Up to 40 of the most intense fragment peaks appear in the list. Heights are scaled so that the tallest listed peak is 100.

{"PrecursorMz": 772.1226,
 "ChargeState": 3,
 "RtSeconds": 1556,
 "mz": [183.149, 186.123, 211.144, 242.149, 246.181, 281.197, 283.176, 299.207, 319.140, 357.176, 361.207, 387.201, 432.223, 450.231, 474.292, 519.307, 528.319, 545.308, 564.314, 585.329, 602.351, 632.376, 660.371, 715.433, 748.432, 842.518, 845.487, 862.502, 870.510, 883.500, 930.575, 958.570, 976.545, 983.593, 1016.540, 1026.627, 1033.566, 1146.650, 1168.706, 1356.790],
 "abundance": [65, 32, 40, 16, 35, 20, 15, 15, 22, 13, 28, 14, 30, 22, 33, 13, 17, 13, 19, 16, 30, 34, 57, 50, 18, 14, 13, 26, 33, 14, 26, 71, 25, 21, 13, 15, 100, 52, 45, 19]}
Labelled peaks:
ion	m/z
y2	246.181
y3	361.207
y4	474.292
y5	602.351
y6	715.433
y7	862.502
y8	976.545
y9	1033.566
y10	1146.650
y12	1356.790
b2	186.123
b3	299.207
b8	748.432
b9	845.487
b10	958.570
b11++	528.319
b12	1168.706
y5-NH3	585.329
y9-NH3	1016.540
b3-H2O	281.197
b11-H2O++	519.307
a10	930.575
internal LP-CO	183.149
internal LP	211.144
internal LQ	242.149
internal GNF	319.140
internal QID	357.176
internal IGNF	432.223
internal PPGPT	450.231
Peptide call: GKLPPGPTPLPIIGNFLQIDVK
Probability: 99%
Molecular formula: C110H180N26O28; Share of listed intensity explained: 78%; Cleavages seen: 15 of 21; From protein: Cytochrome P450 2C29 (Cyp2c29, Q64458); Protein positions: 27-48; Taxon: Mus musculus

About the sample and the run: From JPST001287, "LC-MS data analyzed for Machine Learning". The sample derives from Mus musculus. Experimental condition: strain: C57BL/6; material: liver; health: healthy adult male; extract: tryptic and Lys-C peptides. Enzyme: trypsin. MS instrument: Q Exactive.